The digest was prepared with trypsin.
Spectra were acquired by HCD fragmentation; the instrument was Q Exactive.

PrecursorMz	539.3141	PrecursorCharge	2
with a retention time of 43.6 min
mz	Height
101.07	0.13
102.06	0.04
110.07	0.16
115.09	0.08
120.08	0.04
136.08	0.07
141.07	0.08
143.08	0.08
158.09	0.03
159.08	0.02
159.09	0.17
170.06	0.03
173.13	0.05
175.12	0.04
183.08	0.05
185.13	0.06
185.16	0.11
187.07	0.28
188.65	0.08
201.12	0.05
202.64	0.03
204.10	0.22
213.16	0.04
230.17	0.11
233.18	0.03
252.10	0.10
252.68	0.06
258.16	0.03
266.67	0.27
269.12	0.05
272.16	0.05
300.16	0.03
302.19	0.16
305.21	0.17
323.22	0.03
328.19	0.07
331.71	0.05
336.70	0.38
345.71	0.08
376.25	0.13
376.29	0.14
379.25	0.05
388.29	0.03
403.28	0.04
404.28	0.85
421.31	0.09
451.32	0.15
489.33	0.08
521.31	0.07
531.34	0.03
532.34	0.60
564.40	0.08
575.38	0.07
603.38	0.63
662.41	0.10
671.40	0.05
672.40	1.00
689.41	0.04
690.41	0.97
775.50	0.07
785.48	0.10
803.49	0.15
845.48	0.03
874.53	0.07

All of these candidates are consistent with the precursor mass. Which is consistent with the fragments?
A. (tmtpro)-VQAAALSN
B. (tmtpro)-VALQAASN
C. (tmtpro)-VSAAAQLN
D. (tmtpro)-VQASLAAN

Choice D ((tmtpro)-VQASLAAN). Counting the matched b and y ions gives 3 for A, 1 for B, 1 for C and 7 for D.

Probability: 0.98
Ions assigned:
mz,ion
101.07,Imm-Q
115.09,AA-CO internal
141.07,AS-H2O internal
143.08,AA internal
159.08,AS internal
173.13,SL-CO internal
185.13,LA internal
187.07,y2-NH3+
201.12,SL internal
204.10,y2+
272.16,ASL internal
305.21,tag ion
376.29,a1+
404.28,b1+
532.34,b2+
575.38,a3+
603.38,b3+
662.41,a4+
672.40,b4-H2O+
690.41,b4+
775.50,a5+
785.48,b5-H2O+
803.49,b5+
874.53,b6+